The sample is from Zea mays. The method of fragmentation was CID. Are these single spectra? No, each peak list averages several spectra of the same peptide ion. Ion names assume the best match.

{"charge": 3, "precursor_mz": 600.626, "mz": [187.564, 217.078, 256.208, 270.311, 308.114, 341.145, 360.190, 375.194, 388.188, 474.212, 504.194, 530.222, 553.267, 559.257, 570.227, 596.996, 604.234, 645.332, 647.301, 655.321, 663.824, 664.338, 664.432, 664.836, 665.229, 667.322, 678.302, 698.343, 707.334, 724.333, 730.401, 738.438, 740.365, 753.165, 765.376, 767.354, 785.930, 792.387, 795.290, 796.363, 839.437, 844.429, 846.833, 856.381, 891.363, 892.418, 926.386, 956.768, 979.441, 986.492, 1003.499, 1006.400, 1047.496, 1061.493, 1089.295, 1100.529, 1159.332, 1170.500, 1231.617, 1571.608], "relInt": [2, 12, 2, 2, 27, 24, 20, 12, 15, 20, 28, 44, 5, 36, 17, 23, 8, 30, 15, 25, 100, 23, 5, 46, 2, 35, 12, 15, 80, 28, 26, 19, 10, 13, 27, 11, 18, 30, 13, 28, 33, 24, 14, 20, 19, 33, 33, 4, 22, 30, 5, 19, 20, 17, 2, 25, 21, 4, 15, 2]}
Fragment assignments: 663.82 -> y11++, 707.33 -> y12++, 839.44 -> y7, 986.49 -> y8, 724.33 -> PENFVH internal, 796.36 -> b8-H2O, 655.32 -> y11-NH3++, 1100.53 -> y9, 341.15 -> PEN internal, 474.21 -> b5, 698.34 -> y12-H2O++, 647.30 -> b12-NH3++, 375.19 -> y3, 740.37 -> y6, 553.27 -> b6-H2O
Candidate sequences:
1) GSELSPENFVHLDMPK | 90%
Modifications: none | Elemental formula: C79H122N20O26S | Intensity explained: 36% | Bonds covered: 7 of 15 | Order not fixed by the main ion series: G1-L4, P6-E7, H11-D13, M14-K16